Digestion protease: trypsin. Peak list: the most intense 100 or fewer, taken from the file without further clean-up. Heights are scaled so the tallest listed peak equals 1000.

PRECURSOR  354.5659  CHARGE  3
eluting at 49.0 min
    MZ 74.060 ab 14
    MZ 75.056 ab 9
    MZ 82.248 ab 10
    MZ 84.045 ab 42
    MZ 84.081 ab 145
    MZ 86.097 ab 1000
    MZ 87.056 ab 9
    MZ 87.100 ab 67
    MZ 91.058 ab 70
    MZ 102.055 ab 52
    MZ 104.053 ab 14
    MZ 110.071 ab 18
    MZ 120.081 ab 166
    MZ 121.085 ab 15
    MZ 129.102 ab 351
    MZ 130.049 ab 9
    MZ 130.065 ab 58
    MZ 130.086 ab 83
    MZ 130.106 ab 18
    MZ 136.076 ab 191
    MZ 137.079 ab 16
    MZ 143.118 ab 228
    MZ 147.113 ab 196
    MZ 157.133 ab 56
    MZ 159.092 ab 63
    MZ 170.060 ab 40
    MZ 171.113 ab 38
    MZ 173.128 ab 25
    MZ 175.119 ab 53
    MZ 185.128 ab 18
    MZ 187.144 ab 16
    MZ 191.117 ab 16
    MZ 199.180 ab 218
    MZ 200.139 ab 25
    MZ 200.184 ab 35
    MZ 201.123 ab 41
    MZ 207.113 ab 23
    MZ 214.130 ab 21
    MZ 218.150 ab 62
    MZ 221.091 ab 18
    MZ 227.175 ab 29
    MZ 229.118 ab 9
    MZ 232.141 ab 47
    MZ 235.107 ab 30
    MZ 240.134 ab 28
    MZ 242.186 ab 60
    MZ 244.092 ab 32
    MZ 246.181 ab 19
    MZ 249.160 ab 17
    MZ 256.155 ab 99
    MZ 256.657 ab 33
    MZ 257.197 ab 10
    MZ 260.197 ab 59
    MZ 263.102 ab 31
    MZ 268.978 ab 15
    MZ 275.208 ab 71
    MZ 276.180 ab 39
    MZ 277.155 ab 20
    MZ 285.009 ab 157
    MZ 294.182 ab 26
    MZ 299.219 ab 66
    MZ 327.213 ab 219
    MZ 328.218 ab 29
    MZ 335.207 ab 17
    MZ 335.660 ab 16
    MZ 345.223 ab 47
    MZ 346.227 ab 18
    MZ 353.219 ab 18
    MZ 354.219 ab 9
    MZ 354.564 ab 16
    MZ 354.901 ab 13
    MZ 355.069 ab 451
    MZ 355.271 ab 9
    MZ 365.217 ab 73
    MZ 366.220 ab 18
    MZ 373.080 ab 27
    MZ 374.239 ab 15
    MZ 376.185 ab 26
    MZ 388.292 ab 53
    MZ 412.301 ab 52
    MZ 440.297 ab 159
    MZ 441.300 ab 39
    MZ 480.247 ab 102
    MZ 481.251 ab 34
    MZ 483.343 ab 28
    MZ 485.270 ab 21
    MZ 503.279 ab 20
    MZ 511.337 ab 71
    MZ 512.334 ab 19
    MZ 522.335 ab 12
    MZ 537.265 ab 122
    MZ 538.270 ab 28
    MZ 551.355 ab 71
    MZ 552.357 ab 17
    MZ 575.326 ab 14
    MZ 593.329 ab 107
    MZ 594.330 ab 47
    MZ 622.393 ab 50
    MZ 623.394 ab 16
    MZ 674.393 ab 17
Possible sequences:
#1 RGLLAYLKK [99%]
Elemental formula: C50H88N14O11; Monoisotopic mass: 1060.6757 Da; Share of listed intensity explained: 59%; Bond coverage: 7 of 8; Order taken from the database: R1-G2
Marked peaks: 86.097 [imm L/I] | 129.102 [y1-H2O] | 143.118 [int GL-CO] | 327.213 [b3] | 199.180 [int LL-CO] | 147.113 [y1] | 136.076 [imm Y] | 440.297 [b4] | 84.081 [imm K-NH3] | 130.086 [y1-NH3] | 275.208 [y2] | 511.337 [b5] | 551.355 [y4] | 87.100 [imm L/I 13C] | 299.219 [a3] | 242.186 [int LK] | 157.133 [int LA-CO] | 388.292 [y3] | 412.301 [a4] | 622.393 [y5] | 276.180 [y4^2+] | 441.300 [b4 13C] | 171.113 [int GL] | 200.184 [int LL-CO 13C] | 235.107 [int AY] | 328.218 [b3 13C] | 227.175 [int LL] | 483.343 [a5] | 207.113 [int AY-CO] | 214.130 [b2] | 277.155 [int YL] | 185.128 [int LA] | 552.357 [y4 13C] | 674.393 [b6] | 249.160 [int YL-CO] | 354.564 [parent^3+] | 137.079 [imm Y 13C] | 623.394 [y5 13C] | 74.060 [y1^2+] | 354.901 [parent^3+ 13C] | 257.197 [y2-H2O]